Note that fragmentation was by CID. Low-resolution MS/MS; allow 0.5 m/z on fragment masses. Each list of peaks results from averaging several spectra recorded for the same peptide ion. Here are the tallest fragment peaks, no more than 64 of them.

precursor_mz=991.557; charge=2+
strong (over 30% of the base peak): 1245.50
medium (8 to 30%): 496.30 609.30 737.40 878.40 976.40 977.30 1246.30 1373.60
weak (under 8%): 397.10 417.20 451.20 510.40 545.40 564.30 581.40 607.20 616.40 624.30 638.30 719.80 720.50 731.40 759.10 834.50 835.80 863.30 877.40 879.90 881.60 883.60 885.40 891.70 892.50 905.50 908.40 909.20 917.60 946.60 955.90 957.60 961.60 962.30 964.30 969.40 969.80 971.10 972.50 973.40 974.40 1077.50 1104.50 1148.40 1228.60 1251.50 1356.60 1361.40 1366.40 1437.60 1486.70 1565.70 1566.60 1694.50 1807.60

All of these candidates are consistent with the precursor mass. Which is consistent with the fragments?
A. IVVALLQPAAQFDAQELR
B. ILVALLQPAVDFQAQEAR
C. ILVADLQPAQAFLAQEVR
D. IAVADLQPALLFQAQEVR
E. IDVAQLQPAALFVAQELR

Answer: A (IVVALLQPAAQFDAQELR).

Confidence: almost certain
Peaks accounted for:
* 417.20 = y3
* 496.30 = b5
* 545.40 = y4
* 609.30 = b6
* 616.40 = y5
* 720.50 = b7-NH3
* 731.40 = y6
* 737.40 = b7
* 834.50 = b8
* 835.80 = y15^2
* 878.40 = y7
* 885.40 = y16^2
* 905.50 = b9
* 976.40 = b10
* 977.30 = b10+i
* 1077.50 = y9
* 1104.50 = b11
* 1148.40 = y10
* 1245.50 = y11
* 1246.30 = y11+i
* 1251.50 = b12
* 1356.60 = y12-NH3
* 1373.60 = y12
* 1437.60 = b14
* 1486.70 = y13
* 1565.70 = b15
* 1566.60 = b15+i